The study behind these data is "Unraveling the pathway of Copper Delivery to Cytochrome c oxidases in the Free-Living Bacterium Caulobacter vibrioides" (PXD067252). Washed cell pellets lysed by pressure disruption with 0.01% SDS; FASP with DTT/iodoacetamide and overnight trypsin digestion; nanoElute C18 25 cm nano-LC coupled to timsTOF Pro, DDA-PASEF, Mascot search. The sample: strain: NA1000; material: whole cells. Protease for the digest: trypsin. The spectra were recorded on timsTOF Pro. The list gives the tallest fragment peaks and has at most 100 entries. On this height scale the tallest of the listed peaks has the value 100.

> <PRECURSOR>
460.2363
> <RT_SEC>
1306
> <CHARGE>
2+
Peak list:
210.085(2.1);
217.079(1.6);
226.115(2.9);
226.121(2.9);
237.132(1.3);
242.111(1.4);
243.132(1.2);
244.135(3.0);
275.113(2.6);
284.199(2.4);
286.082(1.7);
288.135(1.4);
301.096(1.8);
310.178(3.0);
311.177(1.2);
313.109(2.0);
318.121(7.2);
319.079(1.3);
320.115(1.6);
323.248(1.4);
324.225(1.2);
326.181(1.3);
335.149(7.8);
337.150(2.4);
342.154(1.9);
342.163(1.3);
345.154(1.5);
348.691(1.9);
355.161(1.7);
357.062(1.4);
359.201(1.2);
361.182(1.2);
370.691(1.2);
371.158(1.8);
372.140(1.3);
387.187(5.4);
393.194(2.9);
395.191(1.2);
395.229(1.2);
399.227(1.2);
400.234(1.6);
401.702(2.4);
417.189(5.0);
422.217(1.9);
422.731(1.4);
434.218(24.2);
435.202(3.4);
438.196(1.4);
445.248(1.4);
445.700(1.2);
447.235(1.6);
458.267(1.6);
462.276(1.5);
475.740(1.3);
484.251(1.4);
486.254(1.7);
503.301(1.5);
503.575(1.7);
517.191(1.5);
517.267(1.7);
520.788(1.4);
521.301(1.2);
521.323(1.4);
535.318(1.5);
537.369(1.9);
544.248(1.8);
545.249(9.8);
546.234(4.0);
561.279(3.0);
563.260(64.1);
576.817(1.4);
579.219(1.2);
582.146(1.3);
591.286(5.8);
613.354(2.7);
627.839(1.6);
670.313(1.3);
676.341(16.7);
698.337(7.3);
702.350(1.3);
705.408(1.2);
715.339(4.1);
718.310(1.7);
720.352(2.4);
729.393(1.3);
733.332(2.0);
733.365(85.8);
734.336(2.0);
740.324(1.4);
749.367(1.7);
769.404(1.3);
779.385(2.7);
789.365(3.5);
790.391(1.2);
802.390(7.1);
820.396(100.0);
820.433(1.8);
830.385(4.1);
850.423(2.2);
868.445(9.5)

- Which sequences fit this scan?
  {"VSGIEVC[Carbamidomethyl]R": "99%"}

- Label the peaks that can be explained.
  226.121 [b3-H2O], 243.132 [int IE], 318.121 [y2-NH3], 335.149 [y2], 387.187 [int SGIE], 417.189 [y3-NH3], 434.218 [y3], 486.254 [b5], 545.249 [y4-H2O], 546.234 [y4-NH3], 563.260 [y4], 676.341 [y5], 733.365 [y6], 802.390 [y7-H2O], 820.396 [y7]
Likely interfering peptide: KVLAVAVHNHYK (3+), giving 310.178 [y2], 447.235 [y3], 561.279 [y4], 698.337 [y5], 868.445 [y7]